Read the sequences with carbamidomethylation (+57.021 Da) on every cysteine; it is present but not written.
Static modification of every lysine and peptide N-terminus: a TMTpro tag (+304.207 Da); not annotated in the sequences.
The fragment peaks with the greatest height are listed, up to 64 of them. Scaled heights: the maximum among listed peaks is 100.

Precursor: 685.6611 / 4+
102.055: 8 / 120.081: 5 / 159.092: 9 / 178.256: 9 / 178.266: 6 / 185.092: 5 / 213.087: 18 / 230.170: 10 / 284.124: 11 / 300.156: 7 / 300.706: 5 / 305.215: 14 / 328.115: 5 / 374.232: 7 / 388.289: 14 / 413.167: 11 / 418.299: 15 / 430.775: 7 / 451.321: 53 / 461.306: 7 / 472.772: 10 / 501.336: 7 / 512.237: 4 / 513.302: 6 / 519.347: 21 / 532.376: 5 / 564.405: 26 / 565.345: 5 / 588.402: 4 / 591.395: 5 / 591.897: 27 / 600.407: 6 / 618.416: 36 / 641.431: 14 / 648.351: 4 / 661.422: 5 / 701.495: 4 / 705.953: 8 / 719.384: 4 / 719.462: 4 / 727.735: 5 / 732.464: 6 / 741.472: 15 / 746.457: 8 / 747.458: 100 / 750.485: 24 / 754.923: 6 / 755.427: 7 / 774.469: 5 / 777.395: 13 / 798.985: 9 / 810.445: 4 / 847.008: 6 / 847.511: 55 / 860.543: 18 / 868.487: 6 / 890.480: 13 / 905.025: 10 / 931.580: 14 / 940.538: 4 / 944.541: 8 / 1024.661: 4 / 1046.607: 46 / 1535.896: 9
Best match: LTVELADPDAEVKWLK
How sure: high
Molecular formula: C108[13C]21H210N22[15N]6O35; Calculated monoisotopic mass: 2738.6040 Da; Precursor error: +4.1 ppm; Bond coverage: 15 of 15; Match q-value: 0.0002; From protein: Myosin-binding protein C, cardiac-type (Mybpc3, O70468); Protein's organism: Mus musculus; Order taken from the database: none
Ions assigned: 102.06 (imm(E)); 159.09 (imm(W)); 185.09 (int DP-CO); 213.09 (int DP); 284.12 (int ADP); 300.16 (int LAD); 305.22 (tag ion); 328.12 (int DPD); 413.17 (int PDAE); 418.30 (b1); 451.32 (y1); 501.34 (b2-H2O); 512.24 (int PDAEV); 519.35 (b2); 532.38 (int VK); 564.41 (y2); 565.35 (y9+++); 591.90 (y4++); 600.41 (b3-H2O); 618.42 (b3); 641.43 (y5++); 661.42 (int EVK); 705.95 (y6++); 719.46 (a4); 732.46 (y7-H2O++); 741.47 (y7++); 747.46 (b4); 750.49 (y3); 798.99 (y8++); 847.51 (y9++); 860.54 (b5); 905.03 (y10++); 931.58 (b6); 940.54 (y11++); 944.54 (int PDAEVK); 1046.61 (b7)

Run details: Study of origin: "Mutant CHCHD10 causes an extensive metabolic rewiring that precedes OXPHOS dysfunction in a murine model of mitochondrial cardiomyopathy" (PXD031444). The sample originates from Mus musculus. Experimental condition: material: heart. Proteolysis was carried out with trypsin. The instrument was Orbitrap Fusion Lumos, and the fragmentation method was HCD.